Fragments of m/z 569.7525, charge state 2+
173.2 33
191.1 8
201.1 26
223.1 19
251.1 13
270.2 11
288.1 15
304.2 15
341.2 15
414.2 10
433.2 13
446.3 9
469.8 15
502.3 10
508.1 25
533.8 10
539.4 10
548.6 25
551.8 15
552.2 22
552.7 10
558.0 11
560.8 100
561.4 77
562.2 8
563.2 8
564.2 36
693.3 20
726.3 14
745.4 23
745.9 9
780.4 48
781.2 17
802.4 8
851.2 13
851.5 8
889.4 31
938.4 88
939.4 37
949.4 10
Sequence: SLSASEMEER
Confidence: high
Molecular formula: C44H75N13O20S; Monoisotopic mass: 1137.4972 Da; Matched intensity: 57%; Bonds covered: 7 of 9; Source protein: Thioredoxin domain-containing protein (AB1Y20_002592, A0AB34JBU3); Neutral mass: 1137.490 Da
Annotation:
mz,ion
173.2,a2
201.1,b2
270.2,b3-H2O
288.1,b3
304.2,y2
341.2,b4-H2O
433.2,y3
446.3,b5
469.8,y8++
560.8,precursor-H2O++
564.2,y4
693.3,y5
780.4,y6
781.2,y6 isotope
851.2,y7
938.4,y8
939.4,y8 isotope

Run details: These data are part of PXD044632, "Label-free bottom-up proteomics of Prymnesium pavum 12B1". Species of origin: Prymnesium parvum. The sample: strain: 12B1; material: lyophilized cell pellet; extract: tryptic peptides (urea/SDS lysate). Protease: trypsin. MS instrument: Orbitrap Fusion | fragmentation: CID. Fragment m/z values are accurate only to about 0.5.